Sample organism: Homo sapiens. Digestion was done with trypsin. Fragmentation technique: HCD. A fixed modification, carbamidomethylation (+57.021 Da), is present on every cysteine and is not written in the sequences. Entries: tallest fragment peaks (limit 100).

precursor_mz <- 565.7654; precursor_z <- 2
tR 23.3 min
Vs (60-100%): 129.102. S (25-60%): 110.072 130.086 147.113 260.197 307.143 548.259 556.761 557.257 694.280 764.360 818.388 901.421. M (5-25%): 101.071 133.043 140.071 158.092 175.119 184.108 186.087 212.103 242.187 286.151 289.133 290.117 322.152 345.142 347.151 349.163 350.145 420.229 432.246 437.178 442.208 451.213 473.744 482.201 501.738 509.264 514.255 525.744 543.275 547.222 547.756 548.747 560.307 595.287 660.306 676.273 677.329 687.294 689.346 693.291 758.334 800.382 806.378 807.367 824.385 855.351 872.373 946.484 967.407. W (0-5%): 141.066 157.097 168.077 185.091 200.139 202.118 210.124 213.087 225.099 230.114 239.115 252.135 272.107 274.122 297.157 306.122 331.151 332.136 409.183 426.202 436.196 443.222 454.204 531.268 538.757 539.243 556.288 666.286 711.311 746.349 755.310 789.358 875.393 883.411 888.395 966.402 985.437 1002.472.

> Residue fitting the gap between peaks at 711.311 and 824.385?
The observed gap, 113.074, agrees with the residue mass of leucine or isoleucine (L/I), 113.084.

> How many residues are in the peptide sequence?
Length: 9 residues.

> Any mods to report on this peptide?
None to report.

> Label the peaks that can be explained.
147.113 [y1], 307.143 [y2], 420.229 [y3], 677.329 [y5], 764.360 [y6], 901.421 [y7], 451.213 [y7(2+)], 1002.472 [y8], 501.738 [y8(2+)], 230.114 [b2], 454.204 [b4], 711.311 [b6], 824.385 [b7], 129.102 [y1-H2O], 130.086 [y1-NH3], 289.133 [y2-H2O], 290.117 [y2-NH3], 660.306 [y5-NH3], 746.349 [y6-H2O], 883.411 [y7-H2O], 442.208 [y7-H2O(2+)], 985.437 [y8-NH3], 212.103 [b2-H2O], 213.087 [b2-NH3], 349.163 [b3-H2O], 350.145 [b3-NH3], 436.196 [b4-H2O], 437.178 [b4-NH3], 693.291 [b6-H2O], 694.280 [b6-NH3], 347.151 [b6-H2O(2+)], 806.378 [b7-H2O], 807.367 [b7-NH3], 966.402 [b8-H2O], 101.071 [a1], 202.118 [a2], 556.761 [precursor-H2O(2+)], 557.257 [precursor-NH3(2+)], 225.099 [int. HS], 239.115 [int. TH], 274.122 [int. LC], 345.142 [int. SQE], 482.201 [int. HSQE], 110.072 [imm. H], 133.043 [imm. C(cam)]

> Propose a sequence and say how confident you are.
QTHSQELCK
Posterior probability: 99%
Also possible: none found

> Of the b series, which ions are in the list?
b2, b4, b6 and b7.

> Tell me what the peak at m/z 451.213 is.
Ion: y7(2+). m/z: 451.213. Corresponds to the last 7 residues (HSQELCK), charge 2+.

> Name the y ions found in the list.
y1, y2, y3, y5, y6, y7 and y8.